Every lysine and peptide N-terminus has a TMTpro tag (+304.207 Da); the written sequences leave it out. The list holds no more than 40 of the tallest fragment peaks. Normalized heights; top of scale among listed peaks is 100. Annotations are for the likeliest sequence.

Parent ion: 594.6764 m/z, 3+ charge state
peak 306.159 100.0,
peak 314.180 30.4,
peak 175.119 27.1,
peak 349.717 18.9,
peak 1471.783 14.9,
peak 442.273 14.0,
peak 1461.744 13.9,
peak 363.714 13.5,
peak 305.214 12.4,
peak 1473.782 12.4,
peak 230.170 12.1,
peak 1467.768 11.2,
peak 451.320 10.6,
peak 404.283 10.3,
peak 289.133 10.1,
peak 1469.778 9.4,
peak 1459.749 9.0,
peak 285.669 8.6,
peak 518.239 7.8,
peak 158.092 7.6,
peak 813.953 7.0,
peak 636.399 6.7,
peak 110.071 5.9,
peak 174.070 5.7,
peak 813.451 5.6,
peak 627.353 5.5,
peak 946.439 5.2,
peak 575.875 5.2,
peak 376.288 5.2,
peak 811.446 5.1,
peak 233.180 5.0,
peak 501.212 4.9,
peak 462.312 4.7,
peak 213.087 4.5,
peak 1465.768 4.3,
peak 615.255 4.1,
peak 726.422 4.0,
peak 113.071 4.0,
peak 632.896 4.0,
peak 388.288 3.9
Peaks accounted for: 175.12 (y1); 306.16 (y2); 518.24 (y4); 946.44 (y8); 404.28 (b1); 462.31 (b3²⁺); 575.88 (b5²⁺); 632.90 (b6²⁺); 158.09 (y1-NH3); 289.13 (y2-NH3); 501.21 (y4-NH3); 615.26 (y5-NH3); 376.29 (a1); 213.09 (int PD); 305.21 (cleaved tag)
Ranking:
  VKSINNPDMR (0.99)
Modifications: only the fixed ones
Precursor mass error: -2.3 ppm
Backbone bonds with an ion: 7 of 9
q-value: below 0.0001
Protein: ATP-citrate synthase (ACLY, P53396)
Residues: 977-986
Protein's organism: Homo sapiens
Observed mass: 1781.007 Da
Order not fixed by the main ion series: I4-N5, P7-D8

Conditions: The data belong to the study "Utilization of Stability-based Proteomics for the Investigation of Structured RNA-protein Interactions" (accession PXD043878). organism=Homo sapiens. Recorded for this sample: strain: LNCaP; material: nuclear lysate. Proteins were proteolysed with trypsin. Peptides were fragmented with HCD and the spectra were recorded on Orbitrap Exploris 480.